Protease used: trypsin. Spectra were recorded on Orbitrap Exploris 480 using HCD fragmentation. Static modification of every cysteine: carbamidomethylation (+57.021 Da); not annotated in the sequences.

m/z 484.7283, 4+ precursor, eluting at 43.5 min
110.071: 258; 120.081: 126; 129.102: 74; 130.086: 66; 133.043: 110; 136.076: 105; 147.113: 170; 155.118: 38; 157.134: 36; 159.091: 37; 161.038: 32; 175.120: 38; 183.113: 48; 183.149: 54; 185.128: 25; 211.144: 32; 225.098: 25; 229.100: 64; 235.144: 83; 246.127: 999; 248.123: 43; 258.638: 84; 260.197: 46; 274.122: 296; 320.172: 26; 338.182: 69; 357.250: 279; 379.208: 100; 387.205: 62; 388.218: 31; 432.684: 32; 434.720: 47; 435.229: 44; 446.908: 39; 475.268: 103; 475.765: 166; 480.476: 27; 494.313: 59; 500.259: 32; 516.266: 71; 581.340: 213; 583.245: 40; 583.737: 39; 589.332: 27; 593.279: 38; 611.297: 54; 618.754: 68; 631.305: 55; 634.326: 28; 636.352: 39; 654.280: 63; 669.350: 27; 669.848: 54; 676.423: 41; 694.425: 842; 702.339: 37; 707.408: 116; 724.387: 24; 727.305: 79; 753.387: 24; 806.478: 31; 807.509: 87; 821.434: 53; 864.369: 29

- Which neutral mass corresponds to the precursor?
  That works out to 1934.884 Da: (m/z − 1.00728) × 4.

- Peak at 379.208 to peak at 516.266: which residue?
  Gap 137.058: histidine (H), residue mass 137.059.

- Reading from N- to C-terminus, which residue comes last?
  Arginine, written R.

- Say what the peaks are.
  y1 +R	175.120
y3 +GF	379.208
y4 +H	516.266
y4^2	258.638
b2 +RY	320.172
b5 +EYD	727.305
b6 +H	864.369
b6^2	432.684
b8^2 +WD	583.245
b9^2 +A	618.754
b10^2 +A	654.280
y8-18^2	434.720
precursor-17^4	480.476
imm(H)	110.071
imm(F)	120.081
imm(Y)	136.076
imm(W)	159.091

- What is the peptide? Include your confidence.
  RYEYDHWDAAIHGFR, secure

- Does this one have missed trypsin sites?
  Number missed: 1, directly after R1.

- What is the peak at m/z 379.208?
  That peak, m/z 379.208, is y3: the last 3 residues (GFR), charge 1+.

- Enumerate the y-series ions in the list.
  y1, y3 and y4.

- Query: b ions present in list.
  b2, b5, b6, b8, b9 and b10.